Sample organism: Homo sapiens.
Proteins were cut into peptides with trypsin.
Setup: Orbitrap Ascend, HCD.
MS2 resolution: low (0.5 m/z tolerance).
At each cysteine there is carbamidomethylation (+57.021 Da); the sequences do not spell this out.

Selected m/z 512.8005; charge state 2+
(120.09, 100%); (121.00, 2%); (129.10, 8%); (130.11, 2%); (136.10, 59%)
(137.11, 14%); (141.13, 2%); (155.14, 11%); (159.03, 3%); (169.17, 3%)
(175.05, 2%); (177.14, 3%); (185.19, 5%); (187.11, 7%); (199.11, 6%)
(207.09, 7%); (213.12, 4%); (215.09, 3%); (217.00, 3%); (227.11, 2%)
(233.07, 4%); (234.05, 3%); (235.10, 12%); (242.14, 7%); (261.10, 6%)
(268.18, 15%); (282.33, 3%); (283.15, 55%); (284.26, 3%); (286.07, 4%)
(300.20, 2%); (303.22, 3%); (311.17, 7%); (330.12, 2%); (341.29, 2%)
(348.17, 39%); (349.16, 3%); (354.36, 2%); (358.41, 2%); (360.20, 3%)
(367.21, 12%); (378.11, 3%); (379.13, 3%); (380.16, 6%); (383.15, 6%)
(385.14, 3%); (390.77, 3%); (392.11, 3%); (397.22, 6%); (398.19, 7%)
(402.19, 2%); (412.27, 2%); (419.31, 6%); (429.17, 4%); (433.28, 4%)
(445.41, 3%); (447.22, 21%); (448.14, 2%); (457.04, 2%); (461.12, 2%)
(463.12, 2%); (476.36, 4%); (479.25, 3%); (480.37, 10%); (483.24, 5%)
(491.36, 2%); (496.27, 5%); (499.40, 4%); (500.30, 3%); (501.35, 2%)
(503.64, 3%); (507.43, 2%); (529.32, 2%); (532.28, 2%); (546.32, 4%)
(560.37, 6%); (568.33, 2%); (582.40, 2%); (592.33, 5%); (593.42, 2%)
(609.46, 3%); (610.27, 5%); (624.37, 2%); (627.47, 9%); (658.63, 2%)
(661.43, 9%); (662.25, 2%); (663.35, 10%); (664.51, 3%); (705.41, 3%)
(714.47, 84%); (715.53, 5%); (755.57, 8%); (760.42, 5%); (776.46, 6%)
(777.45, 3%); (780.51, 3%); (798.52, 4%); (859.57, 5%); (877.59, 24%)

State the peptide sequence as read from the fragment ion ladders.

At charge 2+, a precursor m/z of 512.8005 gives a neutral mass of 1023.586 Da.

y-ion series, C-terminus onward, starting at 19.018 (water plus a proton):
y? 155.14: +136.12 = an unassigned stretch
y? 268.18: +113.04 = L/I
y? 367.21: +99.03 = V
y? 480.37: +113.16 = L/I
y? 627.47: +147.10 = F
y? 714.47: +87.00 = S
y? 877.59: +163.12 = Y
Beyond the last y ion, up to the whole peptide (MH+): 147.00 = F

The b-ion series, read from the N-terminus, with a start of 1.007 (one proton):
b2 311.17: +310.16 = a gap (could be F + Y, or M(+15.99) + Y, in either order)
b3 398.19: +87.02 = S

The steps fix FYSFLVL[136.12 Da], where a mass stands for residues that they leave open. Read L as L or I.

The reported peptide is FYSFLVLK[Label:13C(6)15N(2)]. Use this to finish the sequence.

K[Label:13C(6)15N(2)] accounts for the 136.12 gap (calc. 136.109).
Calculated mass 1023.588 Da; observed 1023.586 Da.

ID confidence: very strong
Marked peaks:
155.14	y1 +K[Label:13C(6)15N(2)]
268.18	y2 +L
367.21	y3 +V
480.37	y4 +L
627.47	y5 +F
714.47	y6 +S
877.59	y7 +Y
311.17	b2 +FY
398.19	b3 +S
859.57	y7-H2O
380.16	b3-H2O
283.15	a2
136.10	Imm-Y
715.53	y6 isotope